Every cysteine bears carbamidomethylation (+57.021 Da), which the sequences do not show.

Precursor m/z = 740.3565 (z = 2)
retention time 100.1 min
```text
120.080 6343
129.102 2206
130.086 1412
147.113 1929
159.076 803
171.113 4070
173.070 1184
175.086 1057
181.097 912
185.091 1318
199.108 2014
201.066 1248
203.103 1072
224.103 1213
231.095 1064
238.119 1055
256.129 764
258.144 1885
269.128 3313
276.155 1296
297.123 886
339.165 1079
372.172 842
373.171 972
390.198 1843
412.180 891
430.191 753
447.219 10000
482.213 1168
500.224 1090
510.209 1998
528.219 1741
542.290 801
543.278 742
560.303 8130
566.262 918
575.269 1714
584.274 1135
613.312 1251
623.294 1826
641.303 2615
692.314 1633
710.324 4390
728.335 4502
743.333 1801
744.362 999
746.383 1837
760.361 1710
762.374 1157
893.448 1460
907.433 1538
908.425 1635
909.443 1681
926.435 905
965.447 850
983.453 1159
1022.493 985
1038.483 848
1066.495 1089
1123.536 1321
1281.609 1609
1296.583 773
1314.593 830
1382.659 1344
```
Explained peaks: [(120.080, "Imm-F"), (129.102, "y1-H2O"), (130.086, "y1-NH3"), (147.113, "y1"), (159.076, "internal-TG"), (171.113, "a2"), (181.097, "b2-H2O"), (185.091, "internal-TT-H2O"), (199.108, "b2"), (203.103, "internal-TT"), (231.095, "internal-TE"), (238.119, "b3-H2O"), (256.129, "b3"), (258.144, "y2-H2O"), (276.155, "y2"), (339.165, "b4-H2O"), (373.171, "y3-NH3"), (390.198, "y3"), (430.191, "y4-NH3"), (447.219, "y4"), (542.290, "y5-H2O"), (543.278, "y5-NH3"), (560.303, "y5"), (641.303, "y11²⁺"), (746.383, "y6"), (893.448, "y7"), (1022.493, "y8"), (1123.536, "y9"), (1281.609, "y11"), (1382.659, "y12")]
Leading candidate: PTGTTEFWLGNEK
Probability: 99%
Other possibilities: none
PTMs: none
Calculated mass: 1478.7042 Da
Error: -3.9 ppm
Matched intensity: 56%
Cleavages seen: 12 of 12
Precursor neutral mass: 1478.698 Da
Peptide ends: one end was not made by the enzyme

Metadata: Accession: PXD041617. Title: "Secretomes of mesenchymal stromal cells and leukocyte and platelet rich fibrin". The sample was obtained from Homo sapiens. The digesting enzyme was trypsin. Instrument = LTQ Orbitrap Elite; fragmentation = HCD.